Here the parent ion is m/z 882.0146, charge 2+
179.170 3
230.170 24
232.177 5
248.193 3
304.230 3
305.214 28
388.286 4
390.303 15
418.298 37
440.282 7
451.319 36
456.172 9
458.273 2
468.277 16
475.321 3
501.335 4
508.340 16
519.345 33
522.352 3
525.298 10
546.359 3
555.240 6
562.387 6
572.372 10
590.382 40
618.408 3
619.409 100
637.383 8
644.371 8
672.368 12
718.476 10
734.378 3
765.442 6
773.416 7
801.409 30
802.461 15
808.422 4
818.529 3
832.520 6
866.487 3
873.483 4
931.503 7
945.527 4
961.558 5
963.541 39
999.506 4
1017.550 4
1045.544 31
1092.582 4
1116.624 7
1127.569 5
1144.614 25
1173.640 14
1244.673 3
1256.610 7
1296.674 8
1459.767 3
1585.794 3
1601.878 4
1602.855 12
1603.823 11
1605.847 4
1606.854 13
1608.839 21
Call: (tmtpro)-LTAPDENVPAK(tmtpro)
Confidence in the match: 99%
Competing matches: none
PTMs: a TMTpro tag on the N-terminus and a TMTpro tag on K11 | Molecular formula: C66[13C]14H133N15[15N]4O24 | Error: +1.4 ppm | Explained intensity: 58% | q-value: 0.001 | Organism: Mus musculus | Neutral mass: 1762.015 Da | Residues whose order the peaks leave open: P4-D5
Fragment ions:
619.41 → y3
590.38 → b3
418.30 → b1
451.32 → y1
519.35 → b2
1045.54 → b7
305.21 → intact tag
1144.61 → b8
390.30 → a1
802.46 → b5
1173.64 → y8
572.37 → b3-H2O
718.48 → y4
456.17 → int PDEN
1116.62 → a8
931.50 → b6
832.52 → y5
555.24 → int PDENV
562.39 → a3
961.56 → y6
501.34 → b2-H2O
1017.55 → a7
522.35 → y2
1244.67 → y9

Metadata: Sample species: Mus musculus. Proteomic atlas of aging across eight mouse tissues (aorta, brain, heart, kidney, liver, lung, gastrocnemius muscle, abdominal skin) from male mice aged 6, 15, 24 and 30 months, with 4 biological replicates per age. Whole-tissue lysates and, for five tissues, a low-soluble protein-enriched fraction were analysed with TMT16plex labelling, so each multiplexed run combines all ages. Recorded for this sample: strain: C57BL/6J; genotype: wild type; mixed in run: ages 6, 15, 24 and 30 months. Protease for the digest: trypsin. Acquired on Orbitrap Fusion Lumos.